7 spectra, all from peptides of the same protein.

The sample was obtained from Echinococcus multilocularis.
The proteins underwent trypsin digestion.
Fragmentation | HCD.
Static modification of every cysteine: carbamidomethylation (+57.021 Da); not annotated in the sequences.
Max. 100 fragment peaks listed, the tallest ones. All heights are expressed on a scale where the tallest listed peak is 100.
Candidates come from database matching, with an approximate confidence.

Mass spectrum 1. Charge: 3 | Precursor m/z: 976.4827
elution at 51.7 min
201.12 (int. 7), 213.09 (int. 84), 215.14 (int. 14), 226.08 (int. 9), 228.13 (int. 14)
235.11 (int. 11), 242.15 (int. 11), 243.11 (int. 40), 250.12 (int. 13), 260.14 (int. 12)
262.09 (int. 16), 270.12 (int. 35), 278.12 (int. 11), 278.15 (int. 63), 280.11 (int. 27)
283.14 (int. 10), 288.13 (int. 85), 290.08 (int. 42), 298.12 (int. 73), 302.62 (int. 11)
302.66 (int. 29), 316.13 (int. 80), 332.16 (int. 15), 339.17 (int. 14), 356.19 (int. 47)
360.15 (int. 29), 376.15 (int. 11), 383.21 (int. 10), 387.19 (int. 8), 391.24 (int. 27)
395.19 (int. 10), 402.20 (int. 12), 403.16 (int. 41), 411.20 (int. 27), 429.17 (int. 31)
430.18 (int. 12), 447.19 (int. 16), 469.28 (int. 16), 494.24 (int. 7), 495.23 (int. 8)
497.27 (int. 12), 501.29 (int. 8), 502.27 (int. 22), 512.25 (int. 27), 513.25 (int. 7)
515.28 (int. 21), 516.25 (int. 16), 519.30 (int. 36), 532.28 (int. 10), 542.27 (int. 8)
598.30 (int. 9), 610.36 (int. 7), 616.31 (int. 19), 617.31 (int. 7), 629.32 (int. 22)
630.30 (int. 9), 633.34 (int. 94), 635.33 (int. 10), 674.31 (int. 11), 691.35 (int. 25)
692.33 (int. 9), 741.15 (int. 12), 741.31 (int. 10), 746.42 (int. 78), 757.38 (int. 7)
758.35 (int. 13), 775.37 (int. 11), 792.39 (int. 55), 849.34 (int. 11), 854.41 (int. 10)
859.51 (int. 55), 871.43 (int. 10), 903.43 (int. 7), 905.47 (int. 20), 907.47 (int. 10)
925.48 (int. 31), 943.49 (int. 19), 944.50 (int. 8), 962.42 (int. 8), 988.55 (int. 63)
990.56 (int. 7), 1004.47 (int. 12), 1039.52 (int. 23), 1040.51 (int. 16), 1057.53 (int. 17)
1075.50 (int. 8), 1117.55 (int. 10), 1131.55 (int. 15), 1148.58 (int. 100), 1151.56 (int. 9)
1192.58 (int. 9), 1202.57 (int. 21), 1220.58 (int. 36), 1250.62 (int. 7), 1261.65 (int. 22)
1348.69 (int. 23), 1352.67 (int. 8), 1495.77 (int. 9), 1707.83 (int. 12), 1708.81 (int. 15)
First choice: EWLTGDKINYPDFSLCELLNQLMK
ID confidence: very high, 99%
Peak annotations: 278.15 (y2 +MK), 391.24 (y3 +L), 519.30 (y4 +Q), 633.34 (y5 +N), 746.42 (y6 +L), 859.51 (y7 +L), 988.55 (y8 +E), 1148.58 (y9 +C), 1261.65 (y10 +L), 1348.69 (y11 +S), 1495.77 (y12 +F), 1707.83 (y14 +PD), 854.41 (y14^2+), 316.13 (b2 +EW), 943.49 (b8), 1057.53 (b9 +N), 1220.58 (b10 +Y), 260.14 (y2-18), 501.29 (y4-18), 502.27 (y4-17), 616.31 (y5-17), 1131.55 (y9-17), 298.12 (b2-18), 411.20 (b3-18), 512.25 (b4-18), 925.48 (b8-18), 1039.52 (b9-18), 1040.51 (b9-17), 1202.57 (b10-18), 288.13 (a2), 201.12 (int SL), 213.09 (int PD), 215.14 (int LT), 228.13 (int IN), 235.11 (int FS), 242.15 (int QL), 243.11 (int NQ), 262.09 (int CE-28), 290.08 (int CE), 356.19 (int LNQ), 360.15 (int PDF), 387.19 (int LTGD), 403.16 (int LCE), 447.19 (int PDFS), 469.28 (int LLNQ), 516.25 (int LCEL)

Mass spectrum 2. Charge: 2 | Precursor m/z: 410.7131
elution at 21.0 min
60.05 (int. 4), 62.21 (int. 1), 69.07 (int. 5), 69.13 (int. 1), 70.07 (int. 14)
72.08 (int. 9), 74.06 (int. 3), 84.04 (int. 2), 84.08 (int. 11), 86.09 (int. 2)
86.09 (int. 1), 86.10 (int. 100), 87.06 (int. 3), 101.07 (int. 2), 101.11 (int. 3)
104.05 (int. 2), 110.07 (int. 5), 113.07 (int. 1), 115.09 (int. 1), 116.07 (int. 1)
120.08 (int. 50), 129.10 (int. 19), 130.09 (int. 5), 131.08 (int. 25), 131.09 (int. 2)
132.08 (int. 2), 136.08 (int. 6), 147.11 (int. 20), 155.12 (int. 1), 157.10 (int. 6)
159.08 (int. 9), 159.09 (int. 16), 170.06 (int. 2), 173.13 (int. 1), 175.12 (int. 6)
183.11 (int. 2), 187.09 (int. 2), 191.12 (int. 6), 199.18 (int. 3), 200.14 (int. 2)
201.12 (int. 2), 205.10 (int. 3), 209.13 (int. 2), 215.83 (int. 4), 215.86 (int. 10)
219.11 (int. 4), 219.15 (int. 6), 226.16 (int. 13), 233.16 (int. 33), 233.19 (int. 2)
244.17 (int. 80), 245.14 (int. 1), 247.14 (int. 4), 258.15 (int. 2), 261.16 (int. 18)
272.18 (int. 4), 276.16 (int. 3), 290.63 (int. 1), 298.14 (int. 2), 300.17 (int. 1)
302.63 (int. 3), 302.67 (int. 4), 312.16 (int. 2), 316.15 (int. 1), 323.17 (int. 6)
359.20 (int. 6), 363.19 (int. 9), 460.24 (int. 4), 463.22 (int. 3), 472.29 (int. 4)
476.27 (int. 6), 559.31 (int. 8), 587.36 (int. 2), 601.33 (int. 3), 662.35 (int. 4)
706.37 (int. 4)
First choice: SAWLSEK
ID confidence: very high, 99%
Peak annotations: 147.11 (y1 +K), 276.16 (y2 +E), 363.19 (y3 +S), 476.27 (y4 +L), 662.35 (y5 +W), 159.08 (b2 +SA), 129.10 (y1-18), 130.09 (y1-17), 258.15 (y2-18), 323.17 (y5-17^2+), 60.05 (a1), 131.08 (a2), 84.04 (imm E-18), 84.08 (imm K-17), 86.10 (imm L/I), 101.11 (imm K), 159.09 (imm W)

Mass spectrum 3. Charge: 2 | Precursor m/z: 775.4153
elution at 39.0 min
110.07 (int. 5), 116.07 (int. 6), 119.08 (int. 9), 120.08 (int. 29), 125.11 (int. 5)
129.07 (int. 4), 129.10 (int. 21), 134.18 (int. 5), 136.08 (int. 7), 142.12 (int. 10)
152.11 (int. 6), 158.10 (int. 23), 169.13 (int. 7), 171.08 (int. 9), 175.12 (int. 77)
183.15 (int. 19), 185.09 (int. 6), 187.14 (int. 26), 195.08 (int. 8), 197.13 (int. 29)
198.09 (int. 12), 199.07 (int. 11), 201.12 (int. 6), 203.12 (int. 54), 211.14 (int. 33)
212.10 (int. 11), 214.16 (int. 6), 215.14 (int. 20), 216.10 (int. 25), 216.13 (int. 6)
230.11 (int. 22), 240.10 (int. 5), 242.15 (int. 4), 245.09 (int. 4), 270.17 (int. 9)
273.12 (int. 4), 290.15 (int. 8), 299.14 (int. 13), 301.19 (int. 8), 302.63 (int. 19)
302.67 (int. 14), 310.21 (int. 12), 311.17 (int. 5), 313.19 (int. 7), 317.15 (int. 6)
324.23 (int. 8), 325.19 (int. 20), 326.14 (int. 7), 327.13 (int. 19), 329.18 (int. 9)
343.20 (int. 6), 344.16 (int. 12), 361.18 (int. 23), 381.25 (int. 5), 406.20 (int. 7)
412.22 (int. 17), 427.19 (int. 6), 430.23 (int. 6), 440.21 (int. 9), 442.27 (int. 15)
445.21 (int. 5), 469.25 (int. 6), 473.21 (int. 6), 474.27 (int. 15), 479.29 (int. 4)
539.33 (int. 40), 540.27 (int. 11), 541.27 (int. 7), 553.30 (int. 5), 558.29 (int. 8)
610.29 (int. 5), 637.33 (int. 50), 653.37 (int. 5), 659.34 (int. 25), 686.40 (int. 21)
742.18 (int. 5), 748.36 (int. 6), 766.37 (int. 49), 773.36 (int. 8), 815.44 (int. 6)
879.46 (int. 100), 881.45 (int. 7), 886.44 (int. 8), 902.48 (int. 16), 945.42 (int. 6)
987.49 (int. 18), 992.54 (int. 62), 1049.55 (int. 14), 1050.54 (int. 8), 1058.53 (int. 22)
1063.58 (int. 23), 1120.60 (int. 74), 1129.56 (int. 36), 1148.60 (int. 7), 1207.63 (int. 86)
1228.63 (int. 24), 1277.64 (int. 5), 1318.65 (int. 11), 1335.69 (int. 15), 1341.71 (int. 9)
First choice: LTQSGAILEYIADR
ID confidence: very high, 99%
Peak annotations: 175.12 (y1 +R), 290.15 (y2 +D), 361.18 (y3 +A), 474.27 (y4 +I), 637.33 (y5 +Y), 766.37 (y6 +E), 879.46 (y7 +L), 992.54 (y8 +I), 1063.58 (y9 +A), 1120.60 (y10 +G), 1207.63 (y11 +S), 1335.69 (y12 +Q), 215.14 (b2 +LT), 343.20 (b3 +Q), 430.23 (b4 +S), 558.29 (b6 +GA), 273.12 (y2-17), 344.16 (y3-17), 748.36 (y6-18), 1318.65 (y12-17), 659.34 (y12-18^2+), 197.13 (b2-18), 325.19 (b3-18), 412.22 (b4-18), 469.25 (b5-18), 540.27 (b6-18), 541.27 (b6-17), 653.37 (b7-18), 187.14 (a2), 129.07 (int GA), 198.09 (int QS-18), 212.10 (int TQ-18), 216.10 (int QS), 230.11 (int TQ), 242.15 (int GAI), 299.14 (int TQS-18), 317.15 (int TQS), 329.18 (int SGAI), 406.20 (int LEY), 136.08 (imm Y)
Probably co-isolated: MVPSKPM[Oxidation]CVEVFSEFPPLGR (3+), giving 539.33 (y5), 686.40 (y6), 815.44 (y7), 902.48 (y8), 1049.55 (y9)

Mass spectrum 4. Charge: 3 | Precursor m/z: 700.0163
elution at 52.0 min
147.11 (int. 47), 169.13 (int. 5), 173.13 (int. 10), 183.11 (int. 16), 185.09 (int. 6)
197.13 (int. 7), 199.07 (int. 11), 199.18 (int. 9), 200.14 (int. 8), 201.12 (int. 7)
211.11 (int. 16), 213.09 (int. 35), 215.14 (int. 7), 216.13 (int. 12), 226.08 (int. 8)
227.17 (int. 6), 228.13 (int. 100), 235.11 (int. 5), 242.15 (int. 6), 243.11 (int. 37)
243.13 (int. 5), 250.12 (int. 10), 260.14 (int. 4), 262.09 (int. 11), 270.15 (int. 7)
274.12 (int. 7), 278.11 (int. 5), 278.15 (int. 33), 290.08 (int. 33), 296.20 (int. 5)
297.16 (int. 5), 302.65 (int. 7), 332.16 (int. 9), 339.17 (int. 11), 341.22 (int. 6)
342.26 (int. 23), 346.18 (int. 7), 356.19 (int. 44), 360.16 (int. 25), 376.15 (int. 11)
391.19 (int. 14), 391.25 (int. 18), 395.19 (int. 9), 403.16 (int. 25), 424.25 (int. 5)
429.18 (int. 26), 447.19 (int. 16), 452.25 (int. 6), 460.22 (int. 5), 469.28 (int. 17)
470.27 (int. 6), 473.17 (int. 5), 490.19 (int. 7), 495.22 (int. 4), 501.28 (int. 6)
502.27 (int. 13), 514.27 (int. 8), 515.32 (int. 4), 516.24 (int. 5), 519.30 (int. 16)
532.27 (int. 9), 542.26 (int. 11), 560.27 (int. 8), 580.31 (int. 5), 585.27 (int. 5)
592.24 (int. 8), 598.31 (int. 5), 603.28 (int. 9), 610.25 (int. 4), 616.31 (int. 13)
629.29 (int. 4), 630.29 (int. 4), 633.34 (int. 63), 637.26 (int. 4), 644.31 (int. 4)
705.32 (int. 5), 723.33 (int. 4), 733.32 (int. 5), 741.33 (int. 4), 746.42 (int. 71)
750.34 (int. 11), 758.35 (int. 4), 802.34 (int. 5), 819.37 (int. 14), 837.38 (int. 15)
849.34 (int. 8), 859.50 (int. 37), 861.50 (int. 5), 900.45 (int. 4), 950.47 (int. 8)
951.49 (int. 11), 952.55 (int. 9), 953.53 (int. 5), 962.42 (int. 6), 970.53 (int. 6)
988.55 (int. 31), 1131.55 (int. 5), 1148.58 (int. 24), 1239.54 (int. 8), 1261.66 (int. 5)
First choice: INYPDFSLCELLNQLMK
ID confidence: very high, 99%
Peak annotations: 147.11 (y1 +K), 278.15 (y2 +M), 519.30 (y4 +QL), 633.34 (y5 +N), 746.42 (y6 +L), 859.50 (y7 +L), 988.55 (y8 +E), 1148.58 (y9 +C), 1261.66 (y10 +L), 228.13 (b2 +IN), 603.28 (b5 +YPD), 750.34 (b6 +F), 837.38 (b7 +S), 950.47 (b8 +L), 1239.54 (b10 +CE), 260.14 (y2-18), 501.28 (y4-18), 502.27 (y4-17), 616.31 (y5-17), 970.53 (y8-18), 1131.55 (y9-17), 211.11 (b2-17), 585.27 (b5-18), 733.32 (b6-17), 819.37 (b7-18), 200.14 (a2), 173.13 (int SL-28), 183.11 (int SL-18), 185.09 (int PD-28), 199.18 (int LL-28), 201.12 (int SL), 213.09 (int PD), 215.14 (int EL-28), 227.17 (int LL), 235.11 (int FS), 242.15 (int QL), 243.11 (int NQ), 243.13 (int EL), 250.12 (int NY-28), 262.09 (int CE-28), 274.12 (int LC), 278.11 (int NY), 290.08 (int CE), 341.22 (int LLN), 356.19 (int LNQ), 360.16 (int PDF), 376.15 (int YPD), 403.16 (int LCE), 447.19 (int PDFS), 469.28 (int LLNQ), 490.19 (int NYPD), 560.27 (int PDFSL)

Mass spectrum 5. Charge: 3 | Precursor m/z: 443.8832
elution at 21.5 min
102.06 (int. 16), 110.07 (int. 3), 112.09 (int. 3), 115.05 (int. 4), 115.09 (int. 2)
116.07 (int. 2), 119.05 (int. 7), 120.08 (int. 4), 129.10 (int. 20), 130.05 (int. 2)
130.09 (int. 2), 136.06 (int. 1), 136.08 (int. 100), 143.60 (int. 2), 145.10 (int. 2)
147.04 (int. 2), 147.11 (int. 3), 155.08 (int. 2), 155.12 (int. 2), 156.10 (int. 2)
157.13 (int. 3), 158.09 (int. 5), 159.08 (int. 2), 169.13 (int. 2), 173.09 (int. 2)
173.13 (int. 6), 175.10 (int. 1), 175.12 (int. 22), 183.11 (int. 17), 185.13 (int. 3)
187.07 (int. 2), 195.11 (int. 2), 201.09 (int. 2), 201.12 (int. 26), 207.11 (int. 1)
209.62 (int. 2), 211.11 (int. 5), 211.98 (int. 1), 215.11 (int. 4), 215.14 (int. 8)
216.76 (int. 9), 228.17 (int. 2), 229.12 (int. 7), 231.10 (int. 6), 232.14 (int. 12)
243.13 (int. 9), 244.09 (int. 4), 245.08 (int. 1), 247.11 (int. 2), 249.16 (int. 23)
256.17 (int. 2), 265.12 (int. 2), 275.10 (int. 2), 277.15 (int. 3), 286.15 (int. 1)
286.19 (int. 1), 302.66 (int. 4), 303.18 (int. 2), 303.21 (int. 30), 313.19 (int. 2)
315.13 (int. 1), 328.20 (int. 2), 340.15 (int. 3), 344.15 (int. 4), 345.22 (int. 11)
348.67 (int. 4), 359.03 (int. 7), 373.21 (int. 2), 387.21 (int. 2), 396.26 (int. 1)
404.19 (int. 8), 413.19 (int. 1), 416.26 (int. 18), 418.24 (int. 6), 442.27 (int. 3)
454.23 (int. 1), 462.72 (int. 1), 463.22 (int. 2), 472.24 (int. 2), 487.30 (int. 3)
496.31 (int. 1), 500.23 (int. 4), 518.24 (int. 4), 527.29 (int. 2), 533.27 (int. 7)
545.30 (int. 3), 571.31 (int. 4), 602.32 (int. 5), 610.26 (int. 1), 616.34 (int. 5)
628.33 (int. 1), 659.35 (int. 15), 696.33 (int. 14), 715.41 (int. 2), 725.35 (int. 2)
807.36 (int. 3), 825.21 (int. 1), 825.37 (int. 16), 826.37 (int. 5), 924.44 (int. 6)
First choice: YLEVEYDDKR
ID confidence: very high, 99%
Peak annotations: 175.12 (y1 +R), 303.21 (y2 +K), 418.24 (y3 +D), 209.62 (y3^2+), 533.27 (y4 +D), 696.33 (y5 +Y), 348.67 (y5^2+), 825.37 (y6 +E), 413.19 (y6^2+), 924.44 (y7 +V), 462.72 (y7^2+), 277.15 (b2 +YL), 158.09 (y1-17), 286.19 (y2-17), 143.60 (y2-17^2+), 340.15 (y5-17^2+), 807.36 (y6-18), 404.19 (y6-18^2+), 518.24 (y8-18^2+), 249.16 (a2), 201.12 (int EV-28), 211.11 (int EV-18), 215.14 (int LE-28), 229.12 (int EV), 243.13 (int LE), 102.06 (imm E), 112.09 (imm R-17), 136.08 (imm Y), 463.22 (y7^2+ isotope)
Probably co-isolated: VKVDEVGGEALGR (3+), giving 228.17 (b2), 232.14 (y2), 345.22 (y3), 416.26 (y4), 442.27 (b4), 545.30 (y5), 571.31 (b5), 602.32 (y6), 659.35 (y7)

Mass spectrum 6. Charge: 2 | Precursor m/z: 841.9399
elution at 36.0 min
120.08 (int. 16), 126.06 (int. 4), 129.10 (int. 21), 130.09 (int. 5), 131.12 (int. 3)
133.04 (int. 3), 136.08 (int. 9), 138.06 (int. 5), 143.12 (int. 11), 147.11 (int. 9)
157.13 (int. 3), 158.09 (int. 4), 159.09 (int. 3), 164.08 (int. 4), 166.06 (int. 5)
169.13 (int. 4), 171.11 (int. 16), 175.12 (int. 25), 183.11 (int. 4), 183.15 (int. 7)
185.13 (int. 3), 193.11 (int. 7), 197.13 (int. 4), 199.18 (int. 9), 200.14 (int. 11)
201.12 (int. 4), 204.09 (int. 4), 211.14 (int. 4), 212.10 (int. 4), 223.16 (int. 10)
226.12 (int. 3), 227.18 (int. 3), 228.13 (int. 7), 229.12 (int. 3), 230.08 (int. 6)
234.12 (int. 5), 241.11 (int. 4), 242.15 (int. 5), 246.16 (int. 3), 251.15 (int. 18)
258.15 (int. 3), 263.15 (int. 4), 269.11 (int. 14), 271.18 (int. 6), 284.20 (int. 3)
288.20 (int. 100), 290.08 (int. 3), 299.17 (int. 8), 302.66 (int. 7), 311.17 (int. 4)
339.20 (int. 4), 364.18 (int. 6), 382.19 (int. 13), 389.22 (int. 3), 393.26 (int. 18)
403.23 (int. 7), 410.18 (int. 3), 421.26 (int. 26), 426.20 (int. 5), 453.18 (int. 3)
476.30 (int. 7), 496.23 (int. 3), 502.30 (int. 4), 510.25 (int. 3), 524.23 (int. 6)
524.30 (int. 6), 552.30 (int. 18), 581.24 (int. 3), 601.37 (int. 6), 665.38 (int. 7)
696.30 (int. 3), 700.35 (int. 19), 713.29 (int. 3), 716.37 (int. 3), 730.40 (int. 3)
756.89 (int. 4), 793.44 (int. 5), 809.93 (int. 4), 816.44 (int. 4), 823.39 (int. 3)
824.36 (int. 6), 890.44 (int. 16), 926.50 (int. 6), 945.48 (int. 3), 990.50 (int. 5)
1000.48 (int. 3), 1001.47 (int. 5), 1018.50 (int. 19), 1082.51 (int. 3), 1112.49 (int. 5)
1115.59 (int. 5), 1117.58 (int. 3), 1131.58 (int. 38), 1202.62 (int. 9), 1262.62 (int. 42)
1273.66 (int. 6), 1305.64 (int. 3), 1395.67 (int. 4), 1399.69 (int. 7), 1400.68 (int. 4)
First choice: AVLHMLQCEVVDLR
ID confidence: very high, 99%
Peak annotations: 175.12 (y1 +R), 288.20 (y2 +L), 403.23 (y3 +D), 502.30 (y4 +V), 601.37 (y5 +V), 730.40 (y6 +E), 890.44 (y7 +C), 1018.50 (y8 +Q), 1131.58 (y9 +L), 1262.62 (y10 +M), 1399.69 (y11 +H), 700.35 (y11^2+), 756.89 (y12^2+ +L), 171.11 (b2 +AV), 284.20 (b3 +L), 421.26 (b4 +H), 552.30 (b5 +M), 665.38 (b6 +L), 793.44 (b7 +Q), 1082.51 (b9 +CE), 1395.67 (b12 +VVD), 158.09 (y1-17), 271.18 (y2-17), 1000.48 (y8-18), 1001.47 (y8-17), 143.12 (a2), 393.26 (a4), 524.30 (a5), 201.12 (int EV-28), 223.16 (int LH-28), 229.12 (int EV), 241.11 (int HM-28), 242.15 (int LQ), 251.15 (int LH), 269.11 (int HM), 290.08 (int CE), 382.19 (int LHM), 510.25 (int HMLQ), 133.04 (imm C(cam))

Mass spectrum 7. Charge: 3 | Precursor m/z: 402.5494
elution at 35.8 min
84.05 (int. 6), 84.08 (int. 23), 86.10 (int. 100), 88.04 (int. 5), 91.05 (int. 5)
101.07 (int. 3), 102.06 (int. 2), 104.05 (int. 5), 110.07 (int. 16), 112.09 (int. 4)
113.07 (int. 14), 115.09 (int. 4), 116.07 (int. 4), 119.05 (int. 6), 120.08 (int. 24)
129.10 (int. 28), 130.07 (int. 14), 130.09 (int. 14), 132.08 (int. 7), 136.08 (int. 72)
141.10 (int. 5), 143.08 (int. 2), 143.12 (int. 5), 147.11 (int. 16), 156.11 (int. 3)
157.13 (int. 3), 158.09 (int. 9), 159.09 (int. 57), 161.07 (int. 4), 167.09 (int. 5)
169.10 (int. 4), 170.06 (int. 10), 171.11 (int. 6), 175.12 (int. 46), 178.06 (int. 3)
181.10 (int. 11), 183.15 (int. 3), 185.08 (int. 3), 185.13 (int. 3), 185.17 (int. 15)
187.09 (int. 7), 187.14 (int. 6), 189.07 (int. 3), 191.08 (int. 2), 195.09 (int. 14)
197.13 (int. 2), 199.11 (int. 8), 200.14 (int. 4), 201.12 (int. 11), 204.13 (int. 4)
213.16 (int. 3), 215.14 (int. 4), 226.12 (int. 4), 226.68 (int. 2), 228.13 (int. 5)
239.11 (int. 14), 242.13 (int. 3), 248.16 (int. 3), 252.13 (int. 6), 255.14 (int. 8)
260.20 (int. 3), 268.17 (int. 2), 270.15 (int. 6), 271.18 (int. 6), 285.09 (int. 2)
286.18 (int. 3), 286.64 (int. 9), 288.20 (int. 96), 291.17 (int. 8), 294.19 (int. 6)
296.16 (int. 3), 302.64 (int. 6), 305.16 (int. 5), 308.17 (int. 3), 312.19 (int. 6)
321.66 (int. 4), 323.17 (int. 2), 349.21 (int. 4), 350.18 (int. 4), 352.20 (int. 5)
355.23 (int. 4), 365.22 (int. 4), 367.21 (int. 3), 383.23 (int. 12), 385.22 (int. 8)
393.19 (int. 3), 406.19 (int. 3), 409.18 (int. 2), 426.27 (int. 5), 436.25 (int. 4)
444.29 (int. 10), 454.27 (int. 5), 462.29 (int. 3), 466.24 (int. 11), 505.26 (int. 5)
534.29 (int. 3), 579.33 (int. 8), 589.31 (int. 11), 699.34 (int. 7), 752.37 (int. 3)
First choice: APTLAYWDIR
ID confidence: very high, 99%
Peak annotations: 175.12 (y1 +R), 288.20 (y2 +I), 589.31 (y4 +WD), 752.37 (y5 +Y), 169.10 (b2 +AP), 270.15 (b3 +T), 383.23 (b4 +L), 454.27 (b5 +A), 158.09 (y1-17), 271.18 (y2-17), 385.22 (y3-18), 286.64 (y4-17^2+), 252.13 (b3-18), 365.22 (b4-18), 436.25 (b5-18), 141.10 (a2), 355.23 (a4), 426.27 (a5), 157.13 (int LA-28), 171.11 (int PT-28), 181.10 (int PT-18), 185.13 (int LA), 187.14 (int TL-28), 197.13 (int TL-18), 199.11 (int PT), 215.14 (int TL), 268.17 (int TLA-18), 286.18 (int TLA), 312.19 (int PTL), 86.10 (imm L/I), 88.04 (imm D), 112.09 (imm R-17), 136.08 (imm Y), 159.09 (imm W)

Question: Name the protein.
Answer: glutathione transferase (EMGST1, Q27653).

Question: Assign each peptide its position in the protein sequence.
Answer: APTLAYWDIR (2-11), YLEVEYDDKR (23-32), SAWLSEK (44-50), LTQSGAILEYIADR (70-83), AVLHMLQCEVVDLR (95-108), EWLTGDKINYPDFSLCELLNQLMK (146-169), INYPDFSLCELLNQLMK (153-169).

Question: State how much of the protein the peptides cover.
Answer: In residues: 79 of 219, or 36%.